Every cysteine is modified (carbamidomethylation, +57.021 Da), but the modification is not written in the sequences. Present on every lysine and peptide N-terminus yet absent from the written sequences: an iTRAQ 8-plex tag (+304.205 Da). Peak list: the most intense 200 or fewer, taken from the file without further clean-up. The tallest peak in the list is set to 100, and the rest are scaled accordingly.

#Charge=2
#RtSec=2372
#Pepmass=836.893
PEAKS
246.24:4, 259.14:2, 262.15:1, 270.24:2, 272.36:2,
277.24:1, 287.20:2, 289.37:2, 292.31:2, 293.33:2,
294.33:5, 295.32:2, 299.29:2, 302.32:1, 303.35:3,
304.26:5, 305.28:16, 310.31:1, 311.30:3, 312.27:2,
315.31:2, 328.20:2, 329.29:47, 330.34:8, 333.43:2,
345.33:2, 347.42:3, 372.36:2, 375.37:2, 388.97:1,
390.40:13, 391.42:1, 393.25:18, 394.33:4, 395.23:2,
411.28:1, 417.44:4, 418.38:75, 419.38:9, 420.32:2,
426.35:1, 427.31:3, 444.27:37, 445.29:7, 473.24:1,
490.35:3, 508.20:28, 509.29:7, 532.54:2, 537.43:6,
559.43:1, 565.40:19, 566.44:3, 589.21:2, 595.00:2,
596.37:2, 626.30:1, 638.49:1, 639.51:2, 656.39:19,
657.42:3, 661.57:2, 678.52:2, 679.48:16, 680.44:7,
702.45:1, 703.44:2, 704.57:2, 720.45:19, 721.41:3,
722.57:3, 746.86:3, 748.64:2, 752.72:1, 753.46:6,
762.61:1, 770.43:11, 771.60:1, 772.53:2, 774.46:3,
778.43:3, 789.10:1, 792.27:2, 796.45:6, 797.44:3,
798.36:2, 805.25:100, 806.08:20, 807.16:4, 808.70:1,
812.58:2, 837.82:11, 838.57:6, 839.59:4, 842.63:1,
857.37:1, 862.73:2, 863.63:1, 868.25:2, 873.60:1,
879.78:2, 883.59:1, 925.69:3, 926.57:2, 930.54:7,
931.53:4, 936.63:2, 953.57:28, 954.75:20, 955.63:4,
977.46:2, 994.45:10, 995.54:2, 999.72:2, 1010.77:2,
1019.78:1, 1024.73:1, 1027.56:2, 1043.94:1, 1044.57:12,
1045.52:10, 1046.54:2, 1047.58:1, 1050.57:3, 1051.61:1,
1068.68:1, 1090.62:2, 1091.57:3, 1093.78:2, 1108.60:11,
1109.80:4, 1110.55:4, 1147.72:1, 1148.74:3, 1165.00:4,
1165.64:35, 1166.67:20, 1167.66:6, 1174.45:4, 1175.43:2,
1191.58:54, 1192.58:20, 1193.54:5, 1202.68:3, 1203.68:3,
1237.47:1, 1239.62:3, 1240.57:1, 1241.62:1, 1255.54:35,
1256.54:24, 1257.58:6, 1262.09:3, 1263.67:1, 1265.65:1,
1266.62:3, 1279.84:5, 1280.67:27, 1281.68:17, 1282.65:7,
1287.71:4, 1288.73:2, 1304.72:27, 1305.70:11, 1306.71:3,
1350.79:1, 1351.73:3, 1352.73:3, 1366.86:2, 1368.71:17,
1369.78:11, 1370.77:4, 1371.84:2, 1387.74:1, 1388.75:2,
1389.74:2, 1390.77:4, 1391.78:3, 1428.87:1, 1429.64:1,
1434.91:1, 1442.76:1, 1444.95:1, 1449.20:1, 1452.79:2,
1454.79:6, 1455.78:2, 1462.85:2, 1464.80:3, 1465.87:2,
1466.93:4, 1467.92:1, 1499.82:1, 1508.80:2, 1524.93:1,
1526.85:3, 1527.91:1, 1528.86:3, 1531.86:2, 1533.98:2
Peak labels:
246.24,y2
393.25,y3
508.20,y4
720.45,y6
994.45,y8
1108.60,y9
1255.54,y10
418.38,b1
565.40,b2
679.48,b3
953.57,b5
1050.57,b6
1165.64,b7
1280.67,b8
490.35,y4-H2O
390.40,a1
537.43,a2
394.33,y3 13C
419.38,b1 13C
509.29,y4 13C
566.44,b2 13C
680.44,b3 13C
721.41,y6 13C
954.75,b5 13C
995.54,y8 13C
1051.61,b6 13C
1109.80,y9 13C
1166.67,b7 13C
1256.54,y10 13C
1281.68,b8 13C
Peptide: IFNCNPDDM(+15.99)AR
Probability correct: 99%
Molecular formula: C62[13C]7H109N20[15N]O23S2
Calculated mass: 1671.7652 Da
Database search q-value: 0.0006
Measured neutral mass: 1671.771 Da

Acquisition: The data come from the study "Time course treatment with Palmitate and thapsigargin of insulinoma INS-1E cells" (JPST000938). The sample material stems from Rattus rattus. The sample: material: INS-1E insulinoma cells; strain: INS-1E. Digestion: trypsin. Fragmentation: CID; instrument: LTQ Orbitrap Velos. MS2 resolution: low (0.5 m/z tolerance).